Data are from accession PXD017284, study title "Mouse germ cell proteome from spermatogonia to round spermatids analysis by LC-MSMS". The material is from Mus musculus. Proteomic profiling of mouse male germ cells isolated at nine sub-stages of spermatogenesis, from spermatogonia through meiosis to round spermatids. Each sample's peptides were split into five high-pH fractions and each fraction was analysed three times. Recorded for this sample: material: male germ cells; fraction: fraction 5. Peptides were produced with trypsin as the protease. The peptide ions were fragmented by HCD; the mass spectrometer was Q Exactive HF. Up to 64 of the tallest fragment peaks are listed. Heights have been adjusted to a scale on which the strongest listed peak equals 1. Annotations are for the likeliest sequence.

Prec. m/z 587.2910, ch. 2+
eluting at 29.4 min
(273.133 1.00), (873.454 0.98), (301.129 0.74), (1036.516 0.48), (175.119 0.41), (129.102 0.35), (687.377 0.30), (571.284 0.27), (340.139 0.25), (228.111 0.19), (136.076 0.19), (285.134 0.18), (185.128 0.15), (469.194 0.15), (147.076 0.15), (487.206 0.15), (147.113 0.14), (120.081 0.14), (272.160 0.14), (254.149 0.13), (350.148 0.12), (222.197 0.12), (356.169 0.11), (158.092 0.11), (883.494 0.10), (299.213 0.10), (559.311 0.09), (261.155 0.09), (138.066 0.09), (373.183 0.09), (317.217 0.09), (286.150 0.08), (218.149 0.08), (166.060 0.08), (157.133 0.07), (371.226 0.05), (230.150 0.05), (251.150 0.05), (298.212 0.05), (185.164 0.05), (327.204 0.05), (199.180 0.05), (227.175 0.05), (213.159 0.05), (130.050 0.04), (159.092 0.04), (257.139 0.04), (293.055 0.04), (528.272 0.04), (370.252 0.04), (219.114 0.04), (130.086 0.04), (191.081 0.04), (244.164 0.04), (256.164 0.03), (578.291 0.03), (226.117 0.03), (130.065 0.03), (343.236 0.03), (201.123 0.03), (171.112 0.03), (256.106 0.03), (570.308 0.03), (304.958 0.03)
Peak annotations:
imm. Y 136.076
y1-NH3 158.092
imm. W 159.092
y1 175.119
a2 273.133
y2-NH3 286.150
b2 301.129
internal YW 350.148
y3-NH3 373.183
b3-H2O 469.194
b3 487.206
y5-NH3 571.284
prec-H2O^2 578.291
y6 687.377
y7 873.454
y8 1036.516
Proposed sequence: HYWVPTSQR, secure, 98%
Modifications: none
Elemental formula: C54H76N16O14
Calculated mass: 1172.5727 Da
Intensity explained: 57%
Cleavages seen: 4 of 8
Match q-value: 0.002
From protein: Acyl-coenzyme A thioesterase 8 (Acot8, P58137)
Protein positions: 46-54
Species: Mus musculus